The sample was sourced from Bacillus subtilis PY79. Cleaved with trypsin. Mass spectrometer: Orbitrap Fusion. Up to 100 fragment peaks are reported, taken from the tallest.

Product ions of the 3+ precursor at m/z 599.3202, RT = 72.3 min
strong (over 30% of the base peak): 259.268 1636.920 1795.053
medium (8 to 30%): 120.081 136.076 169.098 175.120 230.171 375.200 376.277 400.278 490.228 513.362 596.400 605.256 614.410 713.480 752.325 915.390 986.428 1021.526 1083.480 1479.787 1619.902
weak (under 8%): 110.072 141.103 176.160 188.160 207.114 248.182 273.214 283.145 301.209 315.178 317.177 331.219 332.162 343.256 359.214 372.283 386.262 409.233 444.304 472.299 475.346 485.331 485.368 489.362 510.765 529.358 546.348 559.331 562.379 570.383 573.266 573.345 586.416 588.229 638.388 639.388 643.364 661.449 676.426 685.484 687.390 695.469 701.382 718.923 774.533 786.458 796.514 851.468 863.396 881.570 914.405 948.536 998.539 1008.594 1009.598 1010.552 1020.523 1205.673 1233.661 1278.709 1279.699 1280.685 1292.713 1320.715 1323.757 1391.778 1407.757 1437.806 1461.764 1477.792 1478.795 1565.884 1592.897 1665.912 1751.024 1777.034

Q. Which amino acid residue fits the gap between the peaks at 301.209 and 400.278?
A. gap=99.069; residue=valine (V); residue mass=99.068

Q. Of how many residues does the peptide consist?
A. 14 residues.

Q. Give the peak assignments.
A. y_1 +R (175.12), y_3 +AE (375.20), y_4 +D (490.23), y_5 +N[Deamidated] (605.26), y_6 +F (752.33), y_7 +Y (915.39), y_8 +A (986.43), y_9 +P (1083.48), b_1 +[TMT6plex]-A (301.21), b_2 +V (400.28), b_3 +I (513.36), b_4 +T (614.41), b_5 +V (713.48), b_7 +PA (881.57), y_5-NH3 (588.23), b_4-H2O (596.40), b_5-H2O (695.47), a_1 (273.21), a_2 (372.28), a_3 (485.37), a_4 (586.42), a_5 (685.48), int. PAY (332.16), immonium F (120.08), immonium Y (136.08), tag ion (230.17)

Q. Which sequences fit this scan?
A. [TMT6plex]-AVITVPAYFN[Deamidated]DAER [0.99]